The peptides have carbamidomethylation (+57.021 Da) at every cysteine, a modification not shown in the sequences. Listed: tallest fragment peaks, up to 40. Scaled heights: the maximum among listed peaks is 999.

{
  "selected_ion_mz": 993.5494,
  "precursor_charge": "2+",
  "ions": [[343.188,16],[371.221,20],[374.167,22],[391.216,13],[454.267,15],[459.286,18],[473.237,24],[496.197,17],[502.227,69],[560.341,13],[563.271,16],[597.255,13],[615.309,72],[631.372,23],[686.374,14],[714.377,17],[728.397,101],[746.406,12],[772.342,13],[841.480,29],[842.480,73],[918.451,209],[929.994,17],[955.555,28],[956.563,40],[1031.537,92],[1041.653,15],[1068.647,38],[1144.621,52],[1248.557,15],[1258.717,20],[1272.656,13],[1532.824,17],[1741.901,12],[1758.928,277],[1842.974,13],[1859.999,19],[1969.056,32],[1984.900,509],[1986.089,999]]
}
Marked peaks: 454.27 b4+ | 473.24 internal VPEF | 502.23 internal PEFQ | 560.34 y5+ | 631.37 y6+ | 728.40 y7-H2O+ | 746.41 y7+ | 842.48 b7+ | 918.45 y9+ | 955.56 b8+ | 1031.54 y10+ | 1068.65 b9+ | 1144.62 y11+ | 1532.82 y14+ | 1741.90 y16-NH3+ | 1758.93 y16+ | 1986.09 prec+
ID: KVPEFQLLIGDDATAQLK
Assignment confidence: high, 99%
Modifications: none | Molecular formula: C90H148N22O28 | Monoisotopic mass: 1985.0833 Da | Mass error: +0.5 ppm | Intensity explained: 68% | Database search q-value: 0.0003 | Protein match: Mannose-6-phosphate isomerase (Mpi, Q924M7) | Location: 163-180 | Species: Mus musculus | Neutral mass: 1985.084 Da

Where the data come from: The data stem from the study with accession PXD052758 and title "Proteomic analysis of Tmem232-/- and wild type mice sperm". In terms of species, the sample is from Mus musculus. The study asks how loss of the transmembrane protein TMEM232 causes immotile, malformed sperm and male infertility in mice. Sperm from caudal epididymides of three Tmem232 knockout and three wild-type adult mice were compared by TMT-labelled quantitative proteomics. Sample conditions: material: sperm from caudal epididymis; time: 8 weeks old; multiplexed genotypes: Tmem232 knockout and wild type. Protease used: trypsin. Spectrometer: timsTOF Pro. Multiply charged fragments may be listed at their singly charged m/z, since the data were charge-deconvoluted.